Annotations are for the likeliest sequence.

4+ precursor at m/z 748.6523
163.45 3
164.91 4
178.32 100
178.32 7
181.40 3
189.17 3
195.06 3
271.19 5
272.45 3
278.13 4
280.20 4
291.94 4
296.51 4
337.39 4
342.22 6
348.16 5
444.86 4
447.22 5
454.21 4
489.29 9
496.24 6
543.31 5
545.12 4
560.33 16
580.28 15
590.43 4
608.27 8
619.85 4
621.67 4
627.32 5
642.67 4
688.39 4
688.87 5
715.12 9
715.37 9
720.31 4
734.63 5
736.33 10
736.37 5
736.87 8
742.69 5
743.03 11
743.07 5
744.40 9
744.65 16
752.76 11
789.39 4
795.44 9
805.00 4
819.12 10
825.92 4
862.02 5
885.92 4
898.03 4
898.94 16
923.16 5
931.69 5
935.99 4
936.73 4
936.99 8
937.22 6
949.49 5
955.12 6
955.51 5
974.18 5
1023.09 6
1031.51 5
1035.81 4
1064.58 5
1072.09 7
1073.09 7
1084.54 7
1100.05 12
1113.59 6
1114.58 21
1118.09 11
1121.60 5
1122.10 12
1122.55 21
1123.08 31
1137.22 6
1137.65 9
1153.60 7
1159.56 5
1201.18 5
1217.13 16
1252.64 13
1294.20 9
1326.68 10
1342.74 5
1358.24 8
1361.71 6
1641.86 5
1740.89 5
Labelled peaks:
y5 608.27
y6 +Q 736.33
z2 +M[Oxidation]K 278.13
z6 720.31
z17+++ 627.32
z22++ 1217.13
z25++ +AFA 1361.71
b12++ 619.85
b20++ 1072.09
b21+++ +I 752.76
b22+++ +Q 795.44
b23+++ +A 819.12
c2 +RP 271.19
c3 +A 342.22
c4 +F 489.29
c5 +A 560.33
c6 +Q 688.39
c16++ 862.02
c19++ +QHG 1023.09
c22++ +DIQ 1201.18
c24++ +AD 1294.20
c25++ +Q 1358.24
prec-NH3++++ 744.40
prec-NH3++++ iso1 744.65
Proposed peptide: RPAFAQAQLLAALQIIQHGDIQADQM[Oxidation]K
Probability correct: 0.99
Alternative assignments: none close
Mods: oxidation on M26; Monoisotopic mass: 2990.5760 Da; Precursor error: +1.4 ppm; Order not shown by the fragments: R1-P2, A7-L10, L13-I16, Q17-G19, M26-K27

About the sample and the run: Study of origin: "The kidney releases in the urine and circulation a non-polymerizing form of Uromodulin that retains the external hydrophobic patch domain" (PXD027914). Sample conditions: organism: Homo sapiens; method: Orbitrap Fusion Lumos, trypsin digest, EThcD. Proteolysis was carried out with trypsin. Which fragmentation method? EThcD.